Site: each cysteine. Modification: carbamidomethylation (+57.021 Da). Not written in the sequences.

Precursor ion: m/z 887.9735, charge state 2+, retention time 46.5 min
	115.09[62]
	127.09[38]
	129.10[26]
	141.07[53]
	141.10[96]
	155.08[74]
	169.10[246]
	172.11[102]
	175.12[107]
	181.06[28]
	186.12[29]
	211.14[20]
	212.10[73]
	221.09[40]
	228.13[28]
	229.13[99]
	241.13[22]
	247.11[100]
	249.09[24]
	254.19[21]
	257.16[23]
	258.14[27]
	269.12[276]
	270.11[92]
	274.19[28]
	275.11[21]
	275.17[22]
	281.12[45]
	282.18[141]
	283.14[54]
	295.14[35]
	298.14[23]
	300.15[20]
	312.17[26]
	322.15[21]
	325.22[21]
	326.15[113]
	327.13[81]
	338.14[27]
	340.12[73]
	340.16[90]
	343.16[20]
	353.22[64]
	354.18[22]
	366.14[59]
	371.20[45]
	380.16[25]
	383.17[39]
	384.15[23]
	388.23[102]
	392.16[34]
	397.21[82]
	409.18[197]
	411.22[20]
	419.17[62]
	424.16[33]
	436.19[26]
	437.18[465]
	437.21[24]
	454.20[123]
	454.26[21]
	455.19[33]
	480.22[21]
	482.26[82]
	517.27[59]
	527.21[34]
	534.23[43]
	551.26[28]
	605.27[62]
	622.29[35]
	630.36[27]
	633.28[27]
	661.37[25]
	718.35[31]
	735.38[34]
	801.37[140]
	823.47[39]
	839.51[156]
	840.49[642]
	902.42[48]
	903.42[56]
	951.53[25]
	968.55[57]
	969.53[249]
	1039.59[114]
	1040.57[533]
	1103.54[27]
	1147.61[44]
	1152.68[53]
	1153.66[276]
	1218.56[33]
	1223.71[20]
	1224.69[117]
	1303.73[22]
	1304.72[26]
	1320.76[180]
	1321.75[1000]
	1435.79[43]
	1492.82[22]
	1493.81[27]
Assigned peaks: 175.12 [y1 +R]; 274.19 [y2 +V]; 388.23 [y3 +N]; 517.27 [y4 +Q[+0.9840]]; 630.36 [y5 +I]; 840.49 [y7 +PL]; 969.53 [y8 +E]; 1040.57 [y9 +A]; 1153.66 [y10 +L]; 1224.69 [y11 +A]; 1321.75 [y12 +P]; 661.37 [y12++]; 1435.79 [y13 +N]; 1492.82 [y14 +G]; 283.14 [b4]; 340.16 [b5 +G]; 454.20 [b6 +N]; 551.26 [b7 +P]; 622.29 [b8 +A]; 735.38 [b9 +L]; 257.16 [y2-NH3]; 371.20 [y3-NH3]; 823.47 [y7-NH3]; 951.53 [y8-H2O]; 1303.73 [y12-H2O]; 1304.72 [y12-NH3]; 322.15 [b5-H2O]; 436.19 [b6-H2O]; 437.18 [b6-NH3]; 534.23 [b7-NH3]; 605.27 [b8-NH3]; 718.35 [b9-NH3]; 312.17 [a5]; 127.09 [GP-CO internal]; 141.10 [PA-CO internal]; 155.08 [GP internal]; 169.10 [PA internal]; 211.14 [PL internal]; 212.10 [NP internal]; 269.12 [PGN internal]; 282.18 [PAL internal]; 298.14 [AEP internal]; 326.15 [GPGN internal]; 343.16 [Q[+0.9840]NV internal]; 353.22 [PALA internal]; 411.22 [LAEP internal]; 437.21 [PGNPA internal]; 482.26 [PALAE internal]; 1493.81 [y14 isotope]
Peptide call: AGGPGNPALAEPLIQ[+0.9840]NVR [98%]
Modified residues: deamidation on Q15 | Chemical formula: C77H127N23O25 | Explained intensity: 68% | Protein match: Carbamoyl-phosphate synthase [ammonia], mitochondrial (CPS1, P31327) | Protein positions: 262-279 | Measured neutral mass: 1773.932 Da

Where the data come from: The sample analysed here came from Homo sapiens. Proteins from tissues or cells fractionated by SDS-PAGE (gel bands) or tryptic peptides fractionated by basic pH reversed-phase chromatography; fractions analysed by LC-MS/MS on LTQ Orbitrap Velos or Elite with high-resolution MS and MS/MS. The sample: clinical group: histologically normal; time: adult; material: liver; extract: basic reversed-phase peptide fractionation; method: basic reversed-phase fractionation, LTQ Orbitrap Velos; fraction: 12. Note that fragmentation was by HCD.